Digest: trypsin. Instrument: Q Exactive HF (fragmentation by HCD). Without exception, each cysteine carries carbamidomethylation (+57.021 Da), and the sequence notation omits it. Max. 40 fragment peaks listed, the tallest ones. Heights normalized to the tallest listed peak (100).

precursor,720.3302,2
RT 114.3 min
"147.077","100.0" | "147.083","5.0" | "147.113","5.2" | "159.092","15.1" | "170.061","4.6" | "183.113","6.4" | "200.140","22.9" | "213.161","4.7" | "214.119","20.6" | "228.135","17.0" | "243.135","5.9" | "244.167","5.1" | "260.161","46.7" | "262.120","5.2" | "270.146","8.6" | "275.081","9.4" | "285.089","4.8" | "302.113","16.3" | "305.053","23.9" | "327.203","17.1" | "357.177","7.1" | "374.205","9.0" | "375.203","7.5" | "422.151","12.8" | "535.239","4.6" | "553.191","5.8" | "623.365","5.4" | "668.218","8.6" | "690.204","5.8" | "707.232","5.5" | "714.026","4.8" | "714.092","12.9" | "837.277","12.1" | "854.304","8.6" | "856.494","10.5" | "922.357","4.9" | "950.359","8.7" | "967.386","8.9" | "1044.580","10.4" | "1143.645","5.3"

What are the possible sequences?
WDMCNFLVNLQ
Est. probability: 99%

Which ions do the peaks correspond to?
147.077 y1; 159.092 imm. W; 200.140 NL-CO internal; 213.161 LV internal; 214.119 VN internal; 228.135 NL internal; 243.135 y2-NH3; 260.161 y2; 262.120 NF internal; 275.081 CN internal; 302.113 b2; 327.203 LVN internal; 357.177 y3-NH3; 374.205 y3; 375.203 NFL internal; 422.151 CNF internal; 535.239 CNFL internal; 553.191 MCNF internal; 690.204 b5-NH3; 707.232 b5; 837.277 b6-NH3; 854.304 b6; 950.359 b7-NH3; 967.386 b7

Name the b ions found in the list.
b2, b5, b6 and b7.

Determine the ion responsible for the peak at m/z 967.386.
You are looking at b7 at m/z 967.386, which corresponds to the first 7 residues (WDMCNFL), charge 1+.

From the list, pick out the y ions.
y1, y2 and y3.

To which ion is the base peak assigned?
m/z 147.077 is due to y1, that is, the last residue (Q), charge 1+.